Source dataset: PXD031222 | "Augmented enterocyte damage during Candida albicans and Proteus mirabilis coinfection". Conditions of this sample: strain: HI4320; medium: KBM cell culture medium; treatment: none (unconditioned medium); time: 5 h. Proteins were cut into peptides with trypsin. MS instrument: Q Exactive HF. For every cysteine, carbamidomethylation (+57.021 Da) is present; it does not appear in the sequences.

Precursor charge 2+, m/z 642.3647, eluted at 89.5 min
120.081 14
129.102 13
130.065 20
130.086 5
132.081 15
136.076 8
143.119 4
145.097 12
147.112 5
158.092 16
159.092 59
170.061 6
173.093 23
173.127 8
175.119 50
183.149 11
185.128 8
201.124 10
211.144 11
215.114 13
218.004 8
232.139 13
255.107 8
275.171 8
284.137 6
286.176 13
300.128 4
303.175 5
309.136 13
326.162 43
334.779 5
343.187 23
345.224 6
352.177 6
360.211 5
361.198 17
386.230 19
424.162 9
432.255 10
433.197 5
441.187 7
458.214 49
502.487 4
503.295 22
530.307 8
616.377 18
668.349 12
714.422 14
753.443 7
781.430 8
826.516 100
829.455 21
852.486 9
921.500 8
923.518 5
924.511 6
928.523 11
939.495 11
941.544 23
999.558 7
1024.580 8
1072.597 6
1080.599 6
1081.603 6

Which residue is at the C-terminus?
R, arginine.

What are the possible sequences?
WRDPLLASIGR (0.99)

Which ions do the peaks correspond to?
y1-NH3 at 158.09; imm(W) at 159.09; int. SI-CO at 173.13; y1 at 175.12; int. PL-CO at 183.15; int. LA at 185.13; int. SI at 201.12; int. PL at 211.14; y2-NH3 at 215.11; y2 at 232.14; b2-NH3 at 326.16; b2 at 343.19; y3 at 345.22; y4 at 432.26; b3-NH3 at 441.19; b3 at 458.21; y5 at 503.30; y6 at 616.38; b5 at 668.35; a6 at 753.44; b6 at 781.43; y8 at 826.52; b7 at 852.49; b8-H2O at 921.50; y9-H2O at 923.52; y9-NH3 at 924.51; b8 at 939.50; y9 at 941.54; y10-NH3 at 1080.60; y10-NH3 13C at 1081.60

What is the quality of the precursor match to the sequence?
The computed m/z is 642.3646; the error is therefore +0.2 ppm.

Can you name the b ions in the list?
b2, b3, b5, b6, b7 and b8.

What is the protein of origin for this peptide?
Lipid A biosynthesis acyltransferase (msbB, B4EVU1, Proteus mirabilis), residues 46 to 56.